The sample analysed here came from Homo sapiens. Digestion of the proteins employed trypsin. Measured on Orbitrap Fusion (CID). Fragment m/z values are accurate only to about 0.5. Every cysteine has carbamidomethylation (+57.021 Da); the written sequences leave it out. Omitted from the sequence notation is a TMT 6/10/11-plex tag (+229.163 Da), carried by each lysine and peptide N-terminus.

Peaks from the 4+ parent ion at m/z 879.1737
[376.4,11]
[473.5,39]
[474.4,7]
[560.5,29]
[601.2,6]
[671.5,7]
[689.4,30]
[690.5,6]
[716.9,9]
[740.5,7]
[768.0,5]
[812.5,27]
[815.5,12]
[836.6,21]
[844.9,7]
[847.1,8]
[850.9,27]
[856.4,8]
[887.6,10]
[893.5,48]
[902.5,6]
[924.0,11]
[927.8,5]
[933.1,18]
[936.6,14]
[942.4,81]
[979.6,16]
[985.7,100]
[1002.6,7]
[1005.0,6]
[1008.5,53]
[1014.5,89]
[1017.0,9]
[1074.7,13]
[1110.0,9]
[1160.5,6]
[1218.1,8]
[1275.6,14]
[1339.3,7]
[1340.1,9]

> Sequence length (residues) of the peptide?
The peptide is 25 residues long.

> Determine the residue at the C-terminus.
Lysine, i.e. K.

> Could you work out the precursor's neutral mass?
The expression (m/z − 1.00728) × 4 evaluates to 3512.666 Da.

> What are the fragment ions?
b22^3 = 985.7, b23^3 = 1014.5, b21^3 = 942.4, b20^3 = 893.5, y2 = 473.5, y4 = 689.4, y3 = 560.5, b18^3 = 812.5, b19^3 = 850.9, y5 = 836.6, y21-18^3 or y21-17^3 = 933.1, b19^2 = 1275.6, b15^2 = 1074.7, b5 = 815.5, b12^2 = 924.0, y1 = 376.4, b14^2 = 1017.0, b15^3 = 716.9, b16^2 = 1110.0, b18^2 = 1218.1, y4-18 = 671.5, b16^3 = 740.5, y2+i = 474.4, b17^2 = 1160.5, b6 = 902.5, y4+i = 690.5

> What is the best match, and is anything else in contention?
FSHVDSPNSECKGEDATDDQFESPK
Confidence in the match: near certain, 99%
Runners-up: none

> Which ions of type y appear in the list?
y1, y2, y3, y4 and y5.

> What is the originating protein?
Sickle tail protein homolog (KIAA1217, Q5T5P2), residues 1546 to 1570.

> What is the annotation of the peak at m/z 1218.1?
m/z 1218.1: b18^2, the first 18 residues (FSHVDSPNSECKGEDATD), charge 2+.